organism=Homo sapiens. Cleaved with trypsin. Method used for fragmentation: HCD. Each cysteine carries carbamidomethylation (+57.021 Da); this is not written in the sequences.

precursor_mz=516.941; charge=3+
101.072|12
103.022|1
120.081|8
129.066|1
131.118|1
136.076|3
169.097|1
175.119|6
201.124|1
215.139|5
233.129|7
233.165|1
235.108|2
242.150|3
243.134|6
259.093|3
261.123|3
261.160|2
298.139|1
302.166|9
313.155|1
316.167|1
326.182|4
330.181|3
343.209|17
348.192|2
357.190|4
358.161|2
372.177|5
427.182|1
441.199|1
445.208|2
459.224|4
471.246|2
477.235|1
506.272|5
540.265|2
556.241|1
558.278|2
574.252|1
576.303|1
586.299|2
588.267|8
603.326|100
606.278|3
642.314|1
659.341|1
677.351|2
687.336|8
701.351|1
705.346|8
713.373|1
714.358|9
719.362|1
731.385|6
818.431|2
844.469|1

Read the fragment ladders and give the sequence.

Precursor m/z 516.941, charge 3+, neutral mass 1547.801 Da.

Stepping through the y ions from the C-terminus, beginning from water plus a proton (19.018):
y1 175.119: +156.101 = R
y3 343.209: +168.090 = a mass that would fit A + P
y4 506.272: +163.063 = Y
y5 603.326: +97.054 = P
y6 731.385: +128.059 = Q
y7 844.469: +113.084 = L/I
Intact peptide (MH+) less the final y ion: 704.34 = an unread stretch

The b ladder begins at 1.007 (a proton) and is read from the N-terminus:
b2 243.134: +242.127 = a mass that would fit E + L/I, or K + N
b3 372.177: +129.043 = E
b4 471.246: +99.069 = V
b5 558.278: +87.032 = S
b6 705.346: +147.068 = F
b7 818.431: +113.085 = L/I

So far the sequence reads <gap 242.127>EVSFLQPY<gap 168.090>R, with masses in place of the unread parts. Leu and Ile weigh the same, so both are written L.

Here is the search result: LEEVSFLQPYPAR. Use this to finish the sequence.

LE weighs 242.127, for the gap of 242.127.
PA weighs 168.090, for the gap of 168.090.
The peptide's calculated mass is 1547.798 Da.

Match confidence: 99%
Labelled peaks: 603.326 y5; 343.209 y3; 101.072 imm(Q); 302.166 y5^2+; 714.358 y6-NH3; 120.081 imm(F); 705.346 b6; 687.336 b6-H2O; 233.129 internal-PY-CO; 243.134 b2; 731.385 y6; 175.119 y1; 372.177 b3; 215.139 a2; 506.272 y4; 326.182 y3-NH3; 242.150 internal-LQ; 136.076 imm(Y); 259.093 internal-EE; 261.123 internal-PY; 330.181 internal-SFL-H2O; 540.265 b5-H2O; 235.108 internal-SF; 358.161 internal-EEV; 586.299 y5-NH3; 471.246 b4; 677.351 a6; 348.192 internal-SFL; 818.431 b7; 558.278 b5; 261.160 internal-FL; 233.165 internal-FL-CO; 169.097 internal-PA; 844.469 y7